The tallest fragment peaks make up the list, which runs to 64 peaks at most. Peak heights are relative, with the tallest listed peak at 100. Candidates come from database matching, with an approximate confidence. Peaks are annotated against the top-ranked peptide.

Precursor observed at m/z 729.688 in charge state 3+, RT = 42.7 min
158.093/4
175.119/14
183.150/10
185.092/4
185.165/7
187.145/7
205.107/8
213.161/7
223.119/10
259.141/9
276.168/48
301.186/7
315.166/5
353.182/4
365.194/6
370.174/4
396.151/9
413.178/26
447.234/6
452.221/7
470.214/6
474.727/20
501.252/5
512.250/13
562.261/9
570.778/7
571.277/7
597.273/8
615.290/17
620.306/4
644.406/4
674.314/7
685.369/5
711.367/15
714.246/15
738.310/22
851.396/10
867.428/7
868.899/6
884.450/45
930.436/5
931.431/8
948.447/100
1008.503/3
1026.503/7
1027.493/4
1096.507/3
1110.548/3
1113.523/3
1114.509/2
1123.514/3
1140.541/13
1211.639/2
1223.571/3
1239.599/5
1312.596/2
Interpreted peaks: 738.310 = y(6)+, 851.396 = y(7)+ +L, 948.447 = y(8)+ +P, 474.727 = y(8)++, 365.194 = b(3)+ +LNH, 452.221 = b(4)+ +S, 615.290 = b(5)+ +Y, 1026.503 = b(9)+, 1140.541 = b(10)+ +N, 570.778 = b(10)++, 620.306 = b(11)++ +V, 674.314 = y(6)-CH4SO+, 884.450 = y(8)-CH4SO+, 930.436 = y(8)-H2O+, 597.273 = b(5)-H2O+, 1123.514 = b(10)-NH3+, 562.261 = b(10)-NH3++, 185.092 = int PS, 413.178 = int PSNN, 512.250 = int PSNNV, 571.277 = b(10)++ isotope
Putative peptide: LNHSYIPSNNVPLSEM(ox)NNK
Assignment confidence: 90%
Calculated monoisotopic mass: 2186.0426 Da
Intensity explained: 56%
Bond coverage: 8 of 18
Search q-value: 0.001
From protein: Vesicle-associated membrane protein, putative (PF3D7_1439800, Q8IL71)
Species: Plasmodium falciparum
Order not fixed by the main ion series: L1-H3, I6-N9, S14-K19

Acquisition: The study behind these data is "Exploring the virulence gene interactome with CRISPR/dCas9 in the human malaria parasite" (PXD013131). Derived from Plasmodium falciparum 3D7. The sample: strain: 3D7. The sample was digested using trypsin. Note that the data were acquired on Q Exactive HF-X with HCD fragmentation.